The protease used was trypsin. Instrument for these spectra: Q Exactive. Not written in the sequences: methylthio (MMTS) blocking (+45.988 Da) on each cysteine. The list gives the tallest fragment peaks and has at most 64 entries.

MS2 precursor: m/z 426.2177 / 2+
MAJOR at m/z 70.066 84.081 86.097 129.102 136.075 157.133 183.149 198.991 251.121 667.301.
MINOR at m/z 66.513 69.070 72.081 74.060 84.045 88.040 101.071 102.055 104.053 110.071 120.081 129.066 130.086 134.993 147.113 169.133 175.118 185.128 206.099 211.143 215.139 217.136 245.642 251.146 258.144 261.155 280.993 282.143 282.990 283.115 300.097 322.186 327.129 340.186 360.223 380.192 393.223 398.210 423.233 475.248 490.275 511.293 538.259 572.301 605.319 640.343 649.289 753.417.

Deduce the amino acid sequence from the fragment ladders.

The precursor ion at m/z 426.2177 carries charge 2+, so its neutral mass is 850.421 Da.

y fragments, read from the C-terminus, starting with one water and one proton (19.018):
y1 175.118: +156.100 = R
y2 322.186: +147.068 = F
y3 423.233: +101.047 = T
y4 538.259: +115.026 = D
y5 667.301: +129.042 = E
Mass difference, last y ion to MH+: 184.13 = perhaps A + L/I (order unknown)

Putting the steps together: <gap 184.13>EDTFR. This is not a full sequence.

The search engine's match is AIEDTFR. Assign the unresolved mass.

184.13 = AI (calculated 184.121)
Total: 850.418 Da calculated, 850.421 Da from the precursor.

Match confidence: 0.99
Assigned peaks:
74.060: immonium T
84.045: immonium E-H2O
86.097: immonium L/I
88.040: immonium D
102.055: immonium E
120.081: immonium F
157.133: a2
175.118: y1
185.128: b2
322.186: y2
423.233: y3
538.259: y4
649.289: y5-H2O
667.301: y5